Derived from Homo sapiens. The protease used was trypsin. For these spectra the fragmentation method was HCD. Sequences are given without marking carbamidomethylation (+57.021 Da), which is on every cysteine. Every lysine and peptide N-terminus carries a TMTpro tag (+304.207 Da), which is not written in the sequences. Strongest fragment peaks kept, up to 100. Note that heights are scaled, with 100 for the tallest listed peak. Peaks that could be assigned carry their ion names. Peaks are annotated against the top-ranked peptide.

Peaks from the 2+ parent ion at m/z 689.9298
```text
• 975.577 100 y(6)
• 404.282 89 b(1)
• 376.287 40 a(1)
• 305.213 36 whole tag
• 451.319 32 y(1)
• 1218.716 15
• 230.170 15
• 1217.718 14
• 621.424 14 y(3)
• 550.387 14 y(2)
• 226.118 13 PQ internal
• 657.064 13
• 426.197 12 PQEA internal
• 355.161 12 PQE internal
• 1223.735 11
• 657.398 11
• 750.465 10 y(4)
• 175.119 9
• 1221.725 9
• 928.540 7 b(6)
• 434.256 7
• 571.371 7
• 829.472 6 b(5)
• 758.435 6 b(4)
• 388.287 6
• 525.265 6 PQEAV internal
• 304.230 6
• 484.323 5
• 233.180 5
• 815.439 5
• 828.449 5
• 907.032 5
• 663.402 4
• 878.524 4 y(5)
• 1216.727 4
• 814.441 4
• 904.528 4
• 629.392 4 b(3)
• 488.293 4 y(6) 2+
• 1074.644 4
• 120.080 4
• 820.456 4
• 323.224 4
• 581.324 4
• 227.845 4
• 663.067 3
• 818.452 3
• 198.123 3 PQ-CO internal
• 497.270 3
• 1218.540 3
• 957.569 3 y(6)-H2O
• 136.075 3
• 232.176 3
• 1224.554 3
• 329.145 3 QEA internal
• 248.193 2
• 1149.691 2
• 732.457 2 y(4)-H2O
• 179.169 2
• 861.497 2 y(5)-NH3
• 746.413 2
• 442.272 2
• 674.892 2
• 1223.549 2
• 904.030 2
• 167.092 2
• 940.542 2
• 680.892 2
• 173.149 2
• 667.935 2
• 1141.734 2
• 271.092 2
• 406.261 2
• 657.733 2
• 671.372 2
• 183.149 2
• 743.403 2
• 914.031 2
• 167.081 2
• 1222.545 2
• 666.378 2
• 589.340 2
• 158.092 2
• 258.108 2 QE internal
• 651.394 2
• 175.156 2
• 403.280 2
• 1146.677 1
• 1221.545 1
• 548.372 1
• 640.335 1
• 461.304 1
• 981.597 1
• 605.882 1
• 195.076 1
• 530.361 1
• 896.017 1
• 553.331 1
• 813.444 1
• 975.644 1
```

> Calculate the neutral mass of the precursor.
1377.845 Da, the result of (m/z minus 1.00728) times 2.

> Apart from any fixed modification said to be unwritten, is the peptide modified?
Negative.

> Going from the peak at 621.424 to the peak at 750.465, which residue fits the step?
A gap of 129.041 fits glutamate (E), residue mass 129.043.

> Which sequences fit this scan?
VPQEAVK (0.99)

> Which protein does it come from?
Tudor and KH domain-containing protein (TDRKH, Q9Y2W6), residues 59 to 65.